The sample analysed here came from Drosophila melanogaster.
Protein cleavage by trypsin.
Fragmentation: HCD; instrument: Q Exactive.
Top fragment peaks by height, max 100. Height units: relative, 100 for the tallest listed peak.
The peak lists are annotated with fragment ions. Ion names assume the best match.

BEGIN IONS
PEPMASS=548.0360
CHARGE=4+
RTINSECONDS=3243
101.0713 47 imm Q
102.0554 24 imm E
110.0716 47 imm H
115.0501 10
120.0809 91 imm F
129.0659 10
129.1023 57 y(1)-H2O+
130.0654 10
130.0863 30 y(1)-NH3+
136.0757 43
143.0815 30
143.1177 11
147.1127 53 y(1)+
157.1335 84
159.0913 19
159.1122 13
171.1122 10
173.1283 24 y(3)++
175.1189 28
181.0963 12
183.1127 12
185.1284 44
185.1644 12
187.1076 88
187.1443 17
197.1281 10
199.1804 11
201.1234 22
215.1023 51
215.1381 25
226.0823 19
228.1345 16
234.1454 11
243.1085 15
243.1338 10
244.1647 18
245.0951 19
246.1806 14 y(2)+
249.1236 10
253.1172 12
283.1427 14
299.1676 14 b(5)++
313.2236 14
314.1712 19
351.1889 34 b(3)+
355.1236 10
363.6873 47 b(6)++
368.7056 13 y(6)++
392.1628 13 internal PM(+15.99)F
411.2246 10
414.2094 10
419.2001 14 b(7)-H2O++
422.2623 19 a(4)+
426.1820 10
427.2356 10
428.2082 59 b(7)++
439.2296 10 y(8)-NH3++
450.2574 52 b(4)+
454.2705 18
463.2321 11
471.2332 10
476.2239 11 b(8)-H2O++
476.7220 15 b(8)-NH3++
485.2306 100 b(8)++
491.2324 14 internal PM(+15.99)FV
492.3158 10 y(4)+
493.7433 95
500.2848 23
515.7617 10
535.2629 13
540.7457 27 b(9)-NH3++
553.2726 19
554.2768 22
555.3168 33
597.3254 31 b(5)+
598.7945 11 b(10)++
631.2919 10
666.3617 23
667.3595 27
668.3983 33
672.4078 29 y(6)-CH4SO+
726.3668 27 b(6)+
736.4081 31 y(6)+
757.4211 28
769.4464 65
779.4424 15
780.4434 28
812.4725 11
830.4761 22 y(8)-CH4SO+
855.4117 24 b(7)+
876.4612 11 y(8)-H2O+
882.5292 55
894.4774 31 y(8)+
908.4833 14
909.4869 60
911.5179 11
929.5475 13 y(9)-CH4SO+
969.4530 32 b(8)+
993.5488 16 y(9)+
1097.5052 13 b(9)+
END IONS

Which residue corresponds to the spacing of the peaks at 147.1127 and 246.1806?
gap=99.0679; residue=valine (V); residue mass=99.0684

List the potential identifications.
RGHVFEENQVVGTPM(+15.99)FVVK, near certain

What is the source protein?
Eukaryotic translation elongation factor 2 (eEF2, P13060), residues 753 to 771.

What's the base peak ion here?
m/z: 485.2306 | Ion: b(8)++ | Description: the first 8 residues (RGHVFEEN), charge 2+

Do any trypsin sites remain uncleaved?
Missed cleavage count: 1; located after R1.